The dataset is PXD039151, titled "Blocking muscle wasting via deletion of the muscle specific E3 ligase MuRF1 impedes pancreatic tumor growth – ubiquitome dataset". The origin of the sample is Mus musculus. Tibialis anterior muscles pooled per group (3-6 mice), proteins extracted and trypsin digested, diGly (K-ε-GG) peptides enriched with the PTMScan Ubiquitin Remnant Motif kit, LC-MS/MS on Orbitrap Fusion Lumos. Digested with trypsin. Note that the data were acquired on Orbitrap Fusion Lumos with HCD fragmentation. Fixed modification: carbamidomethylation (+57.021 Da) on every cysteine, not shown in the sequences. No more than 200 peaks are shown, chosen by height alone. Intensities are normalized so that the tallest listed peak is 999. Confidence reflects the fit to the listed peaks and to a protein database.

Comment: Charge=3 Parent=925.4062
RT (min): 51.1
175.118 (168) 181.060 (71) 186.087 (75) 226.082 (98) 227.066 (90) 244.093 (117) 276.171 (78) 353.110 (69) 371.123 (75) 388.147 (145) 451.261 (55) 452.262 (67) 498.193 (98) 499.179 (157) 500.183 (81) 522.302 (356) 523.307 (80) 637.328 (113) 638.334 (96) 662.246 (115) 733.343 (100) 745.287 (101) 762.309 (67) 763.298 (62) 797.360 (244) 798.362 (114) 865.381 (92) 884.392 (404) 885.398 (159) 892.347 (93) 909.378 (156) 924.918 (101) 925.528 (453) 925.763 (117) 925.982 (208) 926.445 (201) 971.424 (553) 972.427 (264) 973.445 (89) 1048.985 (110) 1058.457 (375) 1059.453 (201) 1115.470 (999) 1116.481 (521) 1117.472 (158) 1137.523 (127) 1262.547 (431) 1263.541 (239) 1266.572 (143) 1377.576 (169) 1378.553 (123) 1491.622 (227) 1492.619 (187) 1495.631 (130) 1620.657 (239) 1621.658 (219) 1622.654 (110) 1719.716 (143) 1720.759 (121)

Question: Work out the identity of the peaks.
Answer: 175.12 = y1 | 451.26 = y3 | 522.30 = y4 | 637.33 = y5 | 797.36 = y6 | 884.39 = y7 | 971.42 = y8 | 1058.46 = y9 | 1115.47 = y10 | 1262.55 = y11 | 1377.58 = y12 | 1491.62 = y13 | 1620.66 = y14 | 1719.72 = y15 | 244.09 = b2 | 388.15 = b4 | 226.08 = b2-H2O | 227.07 = b2-NH3 | 371.12 = b4-NH3 | 498.19 = b5-H2O | 499.18 = b5-NH3 | 662.25 = b6-NH3 | 762.31 = b7-H2O | 763.30 = b7-NH3 | 909.38 = b8-H2O | 1137.52 = b10-NH3 | 1266.57 = b11-NH3 | 1495.63 = b13-NH3 | 186.09 = internal GQ | 276.17 = internal FK | 500.18 = b5-NH3 isotope | 523.31 = y4 isotope | 638.33 = y5 isotope | 798.36 = y6 isotope | 885.40 = y7 isotope | 972.43 = y8 isotope | 1059.45 = y9 isotope | 1116.48 = y10 isotope | 1263.54 = y11 isotope | 1492.62 = y13 isotope | 1621.66 = y14 isotope | 1622.65 = y14 2nd isotope

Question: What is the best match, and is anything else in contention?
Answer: QDSGQYTFKVENDFGSSSCDAYLR
Confidence: very strong, 99%

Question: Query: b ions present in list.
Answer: b2 and b4.

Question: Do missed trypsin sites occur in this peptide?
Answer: 1: after K9.